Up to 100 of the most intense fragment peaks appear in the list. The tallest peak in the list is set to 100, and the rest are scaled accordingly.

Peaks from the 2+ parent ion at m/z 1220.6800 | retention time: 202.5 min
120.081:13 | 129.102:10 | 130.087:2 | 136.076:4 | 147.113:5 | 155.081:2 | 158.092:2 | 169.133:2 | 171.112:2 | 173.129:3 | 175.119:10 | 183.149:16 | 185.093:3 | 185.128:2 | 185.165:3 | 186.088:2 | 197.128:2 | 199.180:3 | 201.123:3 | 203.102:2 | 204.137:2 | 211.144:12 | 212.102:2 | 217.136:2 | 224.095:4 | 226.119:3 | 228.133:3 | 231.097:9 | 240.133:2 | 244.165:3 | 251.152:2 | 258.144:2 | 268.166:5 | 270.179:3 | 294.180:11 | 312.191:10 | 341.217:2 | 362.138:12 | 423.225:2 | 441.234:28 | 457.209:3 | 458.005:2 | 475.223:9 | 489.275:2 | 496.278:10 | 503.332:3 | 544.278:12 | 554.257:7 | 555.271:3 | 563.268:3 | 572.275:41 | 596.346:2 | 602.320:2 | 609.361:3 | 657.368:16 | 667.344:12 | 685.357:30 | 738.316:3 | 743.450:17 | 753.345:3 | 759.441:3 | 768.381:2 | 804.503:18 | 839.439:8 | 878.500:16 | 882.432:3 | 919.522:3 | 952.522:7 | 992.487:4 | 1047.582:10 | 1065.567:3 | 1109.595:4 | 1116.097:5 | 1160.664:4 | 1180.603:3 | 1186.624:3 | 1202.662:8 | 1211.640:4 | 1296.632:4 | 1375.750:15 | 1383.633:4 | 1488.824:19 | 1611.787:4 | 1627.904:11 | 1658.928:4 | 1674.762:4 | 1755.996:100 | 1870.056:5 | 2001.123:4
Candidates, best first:
  PITEMLPGILSQLGADSLTSLRK (prob. 90%)
Modified residues: none
Chemical formula: C107H186N28O34S
Precursor error: +1.9 ppm
Matched intensity: 70%
Bonds covered: 15 of 22
Organism: Homo sapiens
Neutral mass: 2439.345 Da
Fragment assignments: y1-H2O 129.102, y1-NH3 130.087, y1 147.113, int. PG 155.081, int. GI 171.112, int. LS-CO 173.129, a2 183.149, int. LS 201.123, int. TE-CO 203.102, b2 211.144, int. TE 231.097, int. LPG 268.166, b3-H2O 294.180, b3 312.191, int. TEM 362.138, b4-H2O 423.225, b4 441.234, int. ITEM 475.223, y4 503.332, a5 544.278, b5-H2O 554.257, b5 572.275, a6 657.368, b6-H2O 667.344, b6 685.357, y7 804.503, b8 839.439, y17^2 878.500, y8 919.522, b9 952.522, y10 1047.582, y11 1160.664, y13 1375.750, y14 1488.824, y16 1658.928, y17 1755.996

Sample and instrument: Origin (species): Homo sapiens. The sample: run type: fraction series; strain: HEK293; material: cells; dose: 250 µg peptide; fraction: 05. enzyme=trypsin. Fragmented using HCD.